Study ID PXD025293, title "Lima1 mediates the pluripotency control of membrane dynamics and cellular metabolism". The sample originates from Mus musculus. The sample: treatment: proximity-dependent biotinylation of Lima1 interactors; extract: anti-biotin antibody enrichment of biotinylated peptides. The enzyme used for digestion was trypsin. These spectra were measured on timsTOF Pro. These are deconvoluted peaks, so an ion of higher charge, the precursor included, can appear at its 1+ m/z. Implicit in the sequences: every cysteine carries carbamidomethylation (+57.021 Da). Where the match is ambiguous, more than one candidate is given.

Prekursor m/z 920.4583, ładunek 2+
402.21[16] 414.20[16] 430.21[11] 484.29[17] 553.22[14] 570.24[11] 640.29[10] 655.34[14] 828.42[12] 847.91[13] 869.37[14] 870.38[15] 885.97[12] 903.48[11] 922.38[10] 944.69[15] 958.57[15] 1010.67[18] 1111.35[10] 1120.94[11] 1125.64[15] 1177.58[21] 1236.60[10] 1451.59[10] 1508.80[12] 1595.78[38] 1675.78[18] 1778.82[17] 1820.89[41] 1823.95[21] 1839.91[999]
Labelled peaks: 484.29 is y4, 958.57 is y8, 1595.78 is y13, 430.21 is b4, 1675.78 is b14-H2O, 402.21 is a4, 1839.91 is precursor
Peptide: PFGQCYEFLTLHTVK [fairly confident]
Monoisotopic mass: 1838.9025 Da | Error: -0.3 ppm | Intensity explained: 76% | Backbone bonds with an ion: 4 of 14 | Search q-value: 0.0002 | Source protein: Ubiquitin carboxyl-terminal hydrolase 9X (Usp9x, P70398) | Residues: 258-272 | Taxon: Mus musculus | Measured neutral mass: 1838.902 Da | Order not shown by the fragments: P1-F2, G3-Q4, C5-E7, F8-L11, H12-K15